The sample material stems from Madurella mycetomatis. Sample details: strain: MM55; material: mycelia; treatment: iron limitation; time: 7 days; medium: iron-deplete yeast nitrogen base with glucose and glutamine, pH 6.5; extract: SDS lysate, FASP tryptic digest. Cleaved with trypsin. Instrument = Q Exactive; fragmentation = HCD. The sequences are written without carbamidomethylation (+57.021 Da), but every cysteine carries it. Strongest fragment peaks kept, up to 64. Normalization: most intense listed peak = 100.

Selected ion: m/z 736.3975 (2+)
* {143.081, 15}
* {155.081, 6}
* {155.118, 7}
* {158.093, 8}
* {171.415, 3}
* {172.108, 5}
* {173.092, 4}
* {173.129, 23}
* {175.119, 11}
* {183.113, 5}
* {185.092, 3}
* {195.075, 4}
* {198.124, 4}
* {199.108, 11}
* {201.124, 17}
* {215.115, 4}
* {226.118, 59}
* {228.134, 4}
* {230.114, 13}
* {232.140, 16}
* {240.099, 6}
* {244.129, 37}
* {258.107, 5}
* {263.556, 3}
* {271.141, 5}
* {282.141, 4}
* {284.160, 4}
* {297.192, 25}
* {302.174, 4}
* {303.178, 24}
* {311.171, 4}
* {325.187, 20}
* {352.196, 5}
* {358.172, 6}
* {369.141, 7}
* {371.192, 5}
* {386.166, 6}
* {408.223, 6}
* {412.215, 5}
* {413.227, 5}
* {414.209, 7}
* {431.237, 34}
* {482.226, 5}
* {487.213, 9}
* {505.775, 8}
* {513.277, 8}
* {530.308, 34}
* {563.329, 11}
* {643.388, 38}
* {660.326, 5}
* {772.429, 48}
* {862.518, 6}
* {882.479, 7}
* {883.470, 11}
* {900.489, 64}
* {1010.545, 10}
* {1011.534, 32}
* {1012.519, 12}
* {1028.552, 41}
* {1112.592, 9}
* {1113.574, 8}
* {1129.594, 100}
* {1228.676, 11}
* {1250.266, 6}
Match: AATVTQQEIVQAGR [confident, 99%]
PTMs: none
Molecular formula: C61H106N20O22
Precursor mass error: +0.9 ppm
Share of listed intensity explained: 77%
Bonds covered: 12 of 13
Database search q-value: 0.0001
Species: Madurella mycetomatis
Neutral mass: 1470.780 Da
Assigned peaks: b_2 = 143.08, internal AT-H2O = 155.08, y_1-NH3 = 158.09, internal AT = 173.09, internal TV-CO = 173.13, y_1 = 175.12, internal TV-H2O = 183.11, internal TV = 201.12, y_2-NH3 = 215.12, b_3-H2O = 226.12, internal VQ = 228.13, internal TQ = 230.11, y_2 = 232.14, internal QE-H2O = 240.10, b_3 = 244.13, internal QE = 258.11, y_3 = 303.18, b_4-H2O = 325.19, internal TQQ = 358.17, internal QEI = 371.19, internal QQE = 386.17, y_4-H2O = 413.23, y_4-NH3 = 414.21, y_4 = 431.24, internal TQQE = 487.21, y_9-H2O^2 = 505.78, y_5-NH3 = 513.28, y_5 = 530.31, y_6 = 643.39, y_7 = 772.43, y_8-H2O = 882.48, y_8-NH3 = 883.47, y_8 = 900.49, y_9-H2O = 1010.55, y_9 = 1028.55, y_10 = 1129.59